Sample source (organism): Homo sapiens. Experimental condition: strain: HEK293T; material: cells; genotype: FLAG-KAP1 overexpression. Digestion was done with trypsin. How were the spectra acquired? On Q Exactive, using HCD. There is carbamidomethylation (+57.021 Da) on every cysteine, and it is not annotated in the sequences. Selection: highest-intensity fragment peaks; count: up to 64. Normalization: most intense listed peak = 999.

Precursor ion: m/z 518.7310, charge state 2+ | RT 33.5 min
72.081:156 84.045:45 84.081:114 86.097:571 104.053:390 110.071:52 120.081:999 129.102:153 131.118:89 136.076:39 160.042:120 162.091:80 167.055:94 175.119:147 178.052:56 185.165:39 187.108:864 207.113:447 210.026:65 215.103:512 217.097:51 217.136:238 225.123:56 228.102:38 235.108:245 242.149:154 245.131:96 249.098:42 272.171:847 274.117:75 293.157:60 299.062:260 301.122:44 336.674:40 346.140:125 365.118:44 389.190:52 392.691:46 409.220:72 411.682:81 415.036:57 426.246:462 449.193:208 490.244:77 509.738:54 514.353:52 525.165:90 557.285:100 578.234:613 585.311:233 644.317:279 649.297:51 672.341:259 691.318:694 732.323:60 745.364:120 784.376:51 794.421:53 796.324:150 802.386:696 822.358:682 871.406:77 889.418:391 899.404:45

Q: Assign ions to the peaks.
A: 175.119 y(1) +R | 449.193 y(3) +NC | 578.234 y(4) +E | 691.318 y(5) +L | 822.358 y(6) +M | 411.682 y(6)^2+ | 215.103 b(2) +DV | 346.140 b(3) +M | 187.108 a(2) | 72.081 imm. V | 84.045 imm. E-H2O | 86.097 imm. L/I | 104.053 imm. M

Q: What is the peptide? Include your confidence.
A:
- DVMLENCR (secure)

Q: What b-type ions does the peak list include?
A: b2 and b3.

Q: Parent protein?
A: Zinc finger protein 557 (ZNF557, Q8N988), residues 63 to 70; number of other genes with the same peptide: 1.

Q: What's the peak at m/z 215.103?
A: The peak at m/z 215.103 is assigned to b(2), which represents the first 2 residues (DV), charge 1+.